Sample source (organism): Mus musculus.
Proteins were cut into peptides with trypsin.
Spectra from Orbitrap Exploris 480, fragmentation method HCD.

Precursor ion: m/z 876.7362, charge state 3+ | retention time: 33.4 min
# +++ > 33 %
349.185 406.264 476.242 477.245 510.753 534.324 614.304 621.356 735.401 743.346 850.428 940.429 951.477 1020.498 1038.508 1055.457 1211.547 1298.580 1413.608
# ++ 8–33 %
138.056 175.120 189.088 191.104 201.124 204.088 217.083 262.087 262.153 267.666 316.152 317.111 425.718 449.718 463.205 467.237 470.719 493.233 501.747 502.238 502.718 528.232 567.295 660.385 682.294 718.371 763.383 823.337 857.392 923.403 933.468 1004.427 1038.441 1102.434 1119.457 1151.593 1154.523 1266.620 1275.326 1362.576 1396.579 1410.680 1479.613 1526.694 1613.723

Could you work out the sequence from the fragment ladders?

The precursor at m/z 876.7362 with charge 3+ has a neutral mass of 2627.187 Da.

y series, read from the C-terminus, starting from water plus a proton (19.018):
y1 175.120: +156.102 = R
y2 262.153: +87.033 = S
y3 349.185: +87.032 = S
y4 477.245: +128.060 = Q
y5 614.304: +137.059 = H
y6 743.346: +129.042 = E
y7 857.392: +114.046 = N
y8 1004.427: +147.035 = M(+15.99)
y9 1119.457: +115.030 = D
y? 1362.576: +243.119 = a gap, perhaps G + W, or R + S
What is left from the last y ion to MH+: 1265.62 = a gap, not read here

b series, read from the N-terminus, beginning at a proton (1.007):
b1 406.264: +405.257 = T with the terminal +304.21
b2 534.324: +128.060 = Q
b3 621.356: +87.032 = S
b4 735.401: +114.045 = N
b5 850.428: +115.027 = D
b6 951.477: +101.049 = T
b7 1038.508: +87.031 = S
b8 1151.593: +113.085 = L/I
b9 1266.620: +115.027 = D
b11 1410.680: +144.060 = a gap, perhaps G + S

b 1410.680 plus y 1119.457 differs from the neutral mass plus two protons by 99.06 = V

Together the steps give [TMTpro]-TQSNDTSLD<144.060>VDM[Oxidation]NEHQSSR, with each open stretch written as its mass. L stands for leucine or isoleucine, which have the same mass.

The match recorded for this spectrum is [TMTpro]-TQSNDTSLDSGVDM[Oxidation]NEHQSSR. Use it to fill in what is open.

144.060 = SG (calculated 144.053)
Whole peptide: calculated 2627.169 Da, measured 2627.187.

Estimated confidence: near certain
Matched peaks:
175.120  y_1 +R
262.153  y_2 +S
349.185  y_3 +S
477.245  y_4 +Q
614.304  y_5 +H
743.346  y_6 +E
857.392  y_7 +N
1004.427  y_8 +M[Oxidation]
502.718  y_8²⁺
1119.457  y_9 +D
1362.576  y_12 +SGV
406.264  b_1 +[TMTpro]-T
534.324  b_2 +Q
621.356  b_3 +S
735.401  b_4 +N
850.428  b_5 +D
951.477  b_6 +T
1038.508  b_7 +S
1151.593  b_8 +L
1266.620  b_9 +D
1410.680  b_11 +SG
940.429  y_8-CH4SO
470.719  y_8-CH4SO²⁺
1055.457  y_9-CH4SO
1102.434  y_9-NH3
1154.523  y_10-CH4SO
1211.547  y_11-CH4SO
1298.580  y_12-CH4SO
1413.608  y_13-CH4SO
1526.694  y_14-CH4SO
1613.723  y_15-CH4SO
718.371  b_4-NH3
933.468  b_6-H2O
1020.498  b_7-H2O
189.088  internal TS
201.124  internal SL
217.083  internal DT
262.087  internal M[Oxidation]N
316.152  internal SLD
317.111  internal SND